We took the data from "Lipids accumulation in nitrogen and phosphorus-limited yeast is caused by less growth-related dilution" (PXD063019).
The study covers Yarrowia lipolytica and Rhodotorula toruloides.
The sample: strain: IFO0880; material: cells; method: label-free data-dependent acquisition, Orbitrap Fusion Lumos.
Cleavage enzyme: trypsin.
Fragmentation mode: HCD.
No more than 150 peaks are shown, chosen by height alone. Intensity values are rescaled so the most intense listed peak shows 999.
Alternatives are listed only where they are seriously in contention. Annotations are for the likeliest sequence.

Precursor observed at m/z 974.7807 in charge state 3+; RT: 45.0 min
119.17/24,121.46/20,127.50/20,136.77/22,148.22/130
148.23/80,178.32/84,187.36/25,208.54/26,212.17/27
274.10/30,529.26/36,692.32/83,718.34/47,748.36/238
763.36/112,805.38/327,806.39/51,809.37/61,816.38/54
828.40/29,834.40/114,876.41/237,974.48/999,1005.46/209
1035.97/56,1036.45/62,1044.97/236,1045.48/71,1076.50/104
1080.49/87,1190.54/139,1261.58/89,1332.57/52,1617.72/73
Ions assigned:
  748.36 y8
  805.38 y9 +G
  876.41 y10 +A
  1005.46 y11 +E
  1076.50 y12 +A
  1190.54 y13 +N
  1261.58 y14 +A
  809.37 y18^2+
  1044.97 y23^2+
  1080.49 y24^2+ +A
  692.32 b7
  763.36 b8 +A
  834.40 b9 +A
  1035.97 y23-18^2+
  1036.45 y23-17^2+
  816.38 b9-18
  274.10 internal DSA
  806.39 y9 isotope
  1045.48 y23^2+ isotope
Suggested sequence: YDSALAAAAPAESSPSTAANAEAGPSGSSSAR - probable
Modifications: none
Elemental formula: C119H188N36O50
Theoretical neutral mass: 2921.3275 Da
Source protein: BY PROTMAP: gi|472585369|gb|EMS22923.1| Bromodomain-containing protein [Rhodosporidium toruloides NP11] gi|647399521|emb|CDR44368.1| RHTO0S09e03158g1_1 [Rhodosporidium toruloides] (FGENESH: predicted gene_11.214, A0A0K3CMC7)
Position in protein: 137-168
Order not shown by the fragments: Y1-A7, P10-S14, P15-A18, P25-R32